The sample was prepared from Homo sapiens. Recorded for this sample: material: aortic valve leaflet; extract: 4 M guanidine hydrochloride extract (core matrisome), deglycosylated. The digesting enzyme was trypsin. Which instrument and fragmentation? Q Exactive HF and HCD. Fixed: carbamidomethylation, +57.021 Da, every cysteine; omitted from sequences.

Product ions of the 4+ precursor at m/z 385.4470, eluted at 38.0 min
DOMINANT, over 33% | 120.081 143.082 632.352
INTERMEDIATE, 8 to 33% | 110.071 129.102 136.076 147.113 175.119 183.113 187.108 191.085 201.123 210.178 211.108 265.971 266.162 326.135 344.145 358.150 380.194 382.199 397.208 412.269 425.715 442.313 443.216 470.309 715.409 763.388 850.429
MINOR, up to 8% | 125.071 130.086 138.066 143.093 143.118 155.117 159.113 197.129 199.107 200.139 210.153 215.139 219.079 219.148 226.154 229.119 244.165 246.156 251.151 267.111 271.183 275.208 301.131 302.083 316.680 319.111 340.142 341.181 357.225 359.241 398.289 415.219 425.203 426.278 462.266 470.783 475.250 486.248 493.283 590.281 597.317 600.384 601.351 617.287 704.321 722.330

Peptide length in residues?
It has 13 residues.

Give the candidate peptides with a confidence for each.
#1 EVDVFVSMGYHKK (high)

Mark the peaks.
{"y_1": 147.113, "y_2": 275.208, "y_3": 412.269, "y_5": 632.352, "y_5++": 316.680, "y_6": 763.388, "y_6++": 382.199, "y_7": 850.429, "y_7++": 425.715, "y_8++": 475.250, "b_2": 229.119, "b_3": 344.145, "b_4": 443.216, "b_5": 590.281, "y_1-H2O": 129.102, "y_1-NH3": 130.086, "b_2-H2O": 211.108, "b_3-H2O": 326.135, "b_4-H2O": 425.203, "a_2": 201.123, "a_4": 415.219, "int(VS-CO)": 159.113, "int(VS)": 187.108, "int(SM-CO)": 191.085, "int(SM)": 219.079, "int(HK)": 266.162, "int(YH)": 301.131, "int(GYH)": 358.150, "int(GYHK)": 486.248, "imm H": 110.071, "imm F": 120.081, "imm Y": 136.076}

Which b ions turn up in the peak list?
b2, b3, b4 and b5.

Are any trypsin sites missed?
1; cleavage was missed after K12.